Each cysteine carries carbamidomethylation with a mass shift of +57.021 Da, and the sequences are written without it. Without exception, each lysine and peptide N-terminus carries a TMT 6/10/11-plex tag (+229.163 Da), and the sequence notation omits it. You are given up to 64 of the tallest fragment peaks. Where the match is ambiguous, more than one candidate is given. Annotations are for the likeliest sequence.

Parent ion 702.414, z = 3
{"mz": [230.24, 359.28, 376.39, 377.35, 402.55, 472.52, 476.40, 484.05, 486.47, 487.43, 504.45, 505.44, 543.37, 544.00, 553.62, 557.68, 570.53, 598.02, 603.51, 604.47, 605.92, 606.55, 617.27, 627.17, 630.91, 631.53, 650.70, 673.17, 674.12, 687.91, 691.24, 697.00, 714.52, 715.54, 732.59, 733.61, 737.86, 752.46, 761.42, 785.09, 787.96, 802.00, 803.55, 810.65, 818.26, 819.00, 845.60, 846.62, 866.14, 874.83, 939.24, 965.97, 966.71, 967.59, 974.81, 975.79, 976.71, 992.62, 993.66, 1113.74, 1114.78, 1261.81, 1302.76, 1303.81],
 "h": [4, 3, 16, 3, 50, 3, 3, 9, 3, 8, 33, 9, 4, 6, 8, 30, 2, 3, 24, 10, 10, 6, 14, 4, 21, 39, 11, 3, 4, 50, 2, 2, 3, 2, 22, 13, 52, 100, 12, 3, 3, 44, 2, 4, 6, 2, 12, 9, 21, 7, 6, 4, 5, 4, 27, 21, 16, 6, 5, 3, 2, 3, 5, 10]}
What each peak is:
y1+ +K	376.39
y2+ +Q	504.45
y3+ +V	603.51
y4+ +E	732.59
y5+ +L	845.60
y6+ +F	992.62
y7++ +F	570.53
y8+ +Y	1302.76
b3+ +KTD	803.55
b3++	402.55
b4+ +Y	966.71
b4++	484.05
b5+ +F	1113.74
b5++	557.68
b6++ +F	630.91
y1-NH3+	359.28
y2-H2O+	486.47
y2-NH3+	487.43
y4-H2O+	714.52
y1+ 13C	377.35
y2+ 13C	505.44
y3+ 13C	604.47
y4+ 13C	733.61
b5+ 13C	1114.78
Candidate: KTDYFFLEVQK
Conf.: high
Molecular formula: C92[13C]12H160N17[15N]3O25; Explained intensity: 35%; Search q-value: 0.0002; Measured neutral mass: 2104.220 Da

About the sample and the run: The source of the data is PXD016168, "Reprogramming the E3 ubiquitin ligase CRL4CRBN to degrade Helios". The sample comes from Homo sapiens. Sample details: run type: fraction series; strain: Jurkat; material: cells; health: T-cell acute lymphoblastic leukemia cell line; time: 4 hours; tmt channels: vehicle (DMSO) x3, ALV1 1 µM, ALV2 1 µM; fraction: 20. Protease used: trypsin. Instrument: Orbitrap Fusion Lumos (fragmentation by CID). MS2 resolution: low (0.5 m/z tolerance).